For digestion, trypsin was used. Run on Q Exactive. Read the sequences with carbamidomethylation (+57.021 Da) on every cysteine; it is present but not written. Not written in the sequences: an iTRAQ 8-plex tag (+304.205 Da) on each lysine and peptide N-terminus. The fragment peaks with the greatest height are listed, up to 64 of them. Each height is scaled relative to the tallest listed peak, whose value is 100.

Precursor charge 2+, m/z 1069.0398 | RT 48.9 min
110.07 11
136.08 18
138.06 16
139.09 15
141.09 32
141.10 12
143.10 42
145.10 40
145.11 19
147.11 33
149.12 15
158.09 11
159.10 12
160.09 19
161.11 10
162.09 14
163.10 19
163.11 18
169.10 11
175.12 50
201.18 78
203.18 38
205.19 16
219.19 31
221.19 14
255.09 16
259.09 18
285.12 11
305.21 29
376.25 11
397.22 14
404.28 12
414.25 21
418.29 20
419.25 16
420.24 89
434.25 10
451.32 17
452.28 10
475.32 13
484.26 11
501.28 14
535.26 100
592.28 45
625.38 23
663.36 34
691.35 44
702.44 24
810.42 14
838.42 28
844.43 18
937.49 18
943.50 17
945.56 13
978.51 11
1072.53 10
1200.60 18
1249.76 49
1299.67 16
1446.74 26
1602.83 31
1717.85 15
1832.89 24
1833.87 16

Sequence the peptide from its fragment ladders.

With a charge of 2+, the precursor at m/z 1069.0398 amounts to 2136.065 Da as a neutral molecule.

y ions: C-terminus first, starting mass water plus a proton (19.018):
y1 175.12: +156.10 = R
y? 414.25: +239.13 = a gap that this step does not resolve
y? 501.28: +87.03 = S
y? 844.43: +343.15 = a gap that this step does not resolve
y? 943.50: +99.07 = V
y? 1072.53: +129.03 = E
y? 1200.60: +128.07 = Q
y? 1299.67: +99.07 = V
y? 1446.74: +147.07 = F
y? 1602.83: +156.09 = perhaps R, or G + V (order unknown)
y? 1717.85: +115.02 = D
MH+ minus the last y ion: 419.22 = D with the terminal +304.21

For the b series, read from the N-terminus and start from a proton (1.007):
b1 420.24: +419.23 = D with the terminal +304.21
b2 535.26: +115.02 = D
b3 592.28: +57.02 = G
b4 691.35: +99.07 = V
b5 838.42: +147.07 = F
b6 937.49: +99.07 = V

Sequence with mass gaps: DDGVFVQEV[gap 343.15]S[gap 239.13]R.

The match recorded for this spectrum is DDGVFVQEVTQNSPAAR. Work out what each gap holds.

TQN weighs 343.149, for the gap of 343.15.
PAA weighs 239.127, for the gap of 239.13.
Calculated mass 2136.075 Da; observed 2136.065 Da.

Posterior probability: 99%
Labelled peaks:
158.09	y1-NH3
175.12	y1
397.22	y4-NH3
414.25	y4
420.24	b1
484.26	y5-NH3
501.28	y5
535.26	b2
592.28	b3
663.36	a4
691.35	b4
838.42	b5
844.43	y8
937.49	b6
943.50	y9
1072.53	y10
1200.60	y11
1299.67	y12
1446.74	y13
1602.83	y15
1717.85	y16